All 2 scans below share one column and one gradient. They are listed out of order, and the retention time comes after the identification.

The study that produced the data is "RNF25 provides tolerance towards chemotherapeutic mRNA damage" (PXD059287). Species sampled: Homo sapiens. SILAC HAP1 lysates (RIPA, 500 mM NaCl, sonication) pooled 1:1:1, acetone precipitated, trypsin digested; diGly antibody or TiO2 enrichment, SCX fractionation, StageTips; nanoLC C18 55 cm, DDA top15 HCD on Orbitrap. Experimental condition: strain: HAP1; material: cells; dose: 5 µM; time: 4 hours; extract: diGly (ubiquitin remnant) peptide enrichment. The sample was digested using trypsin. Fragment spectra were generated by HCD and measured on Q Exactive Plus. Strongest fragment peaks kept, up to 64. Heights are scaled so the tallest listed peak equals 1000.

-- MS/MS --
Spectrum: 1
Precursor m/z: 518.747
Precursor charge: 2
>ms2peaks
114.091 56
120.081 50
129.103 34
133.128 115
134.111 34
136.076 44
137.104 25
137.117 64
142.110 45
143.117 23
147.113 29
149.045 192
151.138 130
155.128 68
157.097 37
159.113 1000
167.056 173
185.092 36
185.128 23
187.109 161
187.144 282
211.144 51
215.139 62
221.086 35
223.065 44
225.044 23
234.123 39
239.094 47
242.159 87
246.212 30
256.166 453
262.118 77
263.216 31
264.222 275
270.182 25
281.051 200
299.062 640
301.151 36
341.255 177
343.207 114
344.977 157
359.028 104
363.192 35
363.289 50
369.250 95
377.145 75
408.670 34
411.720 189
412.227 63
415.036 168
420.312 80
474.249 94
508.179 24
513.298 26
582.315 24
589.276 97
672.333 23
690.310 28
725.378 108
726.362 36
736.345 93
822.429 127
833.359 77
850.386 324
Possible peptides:
1) SVNFDMTSK(+8): 99%
Ion assignments: 120.08 immonium F | 137.12 y_1-H2O | 155.13 y_1 | 159.11 a_2 | 187.11 b_2 | 242.16 y_2 | 301.15 b_3 | 343.21 y_3 | 377.15 NFD internal | 474.25 y_4 | 589.28 y_5 | 736.35 y_6 | 833.36 y_7-NH3 | 850.39 y_7
Elution time: 38.1 minutes

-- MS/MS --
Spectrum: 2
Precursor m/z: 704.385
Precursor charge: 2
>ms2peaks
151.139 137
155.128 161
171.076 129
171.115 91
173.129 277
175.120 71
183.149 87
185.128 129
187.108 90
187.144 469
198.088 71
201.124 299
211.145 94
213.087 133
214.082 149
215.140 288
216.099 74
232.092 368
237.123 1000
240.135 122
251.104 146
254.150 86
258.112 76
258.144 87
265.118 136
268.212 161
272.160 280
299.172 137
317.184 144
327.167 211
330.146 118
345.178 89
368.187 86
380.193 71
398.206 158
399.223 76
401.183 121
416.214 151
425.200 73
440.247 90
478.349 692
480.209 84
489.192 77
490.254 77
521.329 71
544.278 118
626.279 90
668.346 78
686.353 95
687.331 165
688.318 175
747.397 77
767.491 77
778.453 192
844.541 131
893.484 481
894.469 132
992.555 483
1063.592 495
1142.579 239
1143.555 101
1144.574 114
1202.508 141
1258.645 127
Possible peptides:
1) SGSLAVDNADPILK(+8): 99%
Ion assignments: 155.13 y_1 | 214.08 b_3-H2O | 232.09 b_3 | 240.14 GSL-H2O internal | 254.15 SLA-H2O internal | 258.14 GSL internal | 268.21 y_2 | 272.16 SLA internal | 317.18 a_4 | 327.17 b_4-H2O | 345.18 b_4 | 398.21 b_5-H2O | 399.22 LAVD internal | 416.21 b_5 | 478.35 y_4 | 778.45 y_7 | 893.48 y_8 | 992.56 y_9 | 1063.59 y_10
Elution time: 50.5 minutes